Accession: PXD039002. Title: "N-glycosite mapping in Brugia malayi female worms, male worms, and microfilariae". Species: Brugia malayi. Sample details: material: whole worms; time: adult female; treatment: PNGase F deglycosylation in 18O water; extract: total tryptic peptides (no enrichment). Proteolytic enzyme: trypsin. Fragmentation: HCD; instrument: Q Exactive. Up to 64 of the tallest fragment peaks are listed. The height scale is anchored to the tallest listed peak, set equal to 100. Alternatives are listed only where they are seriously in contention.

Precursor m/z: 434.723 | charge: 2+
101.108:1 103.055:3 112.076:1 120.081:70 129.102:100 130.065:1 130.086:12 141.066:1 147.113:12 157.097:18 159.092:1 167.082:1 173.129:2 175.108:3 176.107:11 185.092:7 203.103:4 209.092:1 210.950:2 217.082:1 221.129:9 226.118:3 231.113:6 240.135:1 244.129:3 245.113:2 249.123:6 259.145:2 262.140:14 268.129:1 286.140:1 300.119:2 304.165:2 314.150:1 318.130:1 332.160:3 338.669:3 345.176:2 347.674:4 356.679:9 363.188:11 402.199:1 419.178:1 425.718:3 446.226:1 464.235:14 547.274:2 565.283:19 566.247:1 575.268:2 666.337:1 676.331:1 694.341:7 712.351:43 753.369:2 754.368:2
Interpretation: GVFTTTDK
Confidence: 0.99
Other possibilities: none close
Modifications: none
Share of listed intensity explained: 88%
Bond coverage: 6 of 7
Measured neutral mass: 867.431 Da
Residues the ladder does not order: G1-V2
Assignments:
101.108 1 imm. K
103.055 3 ?
112.076 1 ?
120.081 70 imm. F
129.102 100 a_2
130.065 1 ?
130.086 12 y_1-NH3
141.066 1 ?
147.113 12 y_1
157.097 18 b_2
159.092 1 ?
167.082 1 ?
173.129 2 ?
175.108 3 int. TT-CO
176.107 11 ?
185.092 7 int. TT-H2O
203.103 4 int. TT
209.092 1 ?
210.950 2 ?
217.082 1 int. TD
221.129 9 int. FT-CO
226.118 3 ?
231.113 6 int. FT-H2O
240.135 1 ?
244.129 3 y_2-H2O
245.113 2 y_2-NH3
249.123 6 int. FT
259.145 2 ?
262.140 14 y_2
268.129 1 ?
286.140 1 ?
300.119 2 int. TTD-H2O
304.165 2 b_3
314.150 1 ?
318.130 1 int. TTD
332.160 3 ?
338.669 3 ?
345.176 2 y_3-H2O
347.674 4 y_6-H2O++
356.679 9 y_6++
363.188 11 y_3
402.199 1 ?
419.178 1 int. TTTD
425.718 3 precursor-H2O++
446.226 1 y_4-H2O
464.235 14 y_4
547.274 2 y_5-H2O
565.283 19 y_5
566.247 1 ?
575.268 2 ?
666.337 1 ?
676.331 1 ?
694.341 7 y_6-H2O
712.351 43 y_6
753.369 2 ?
754.368 2 ?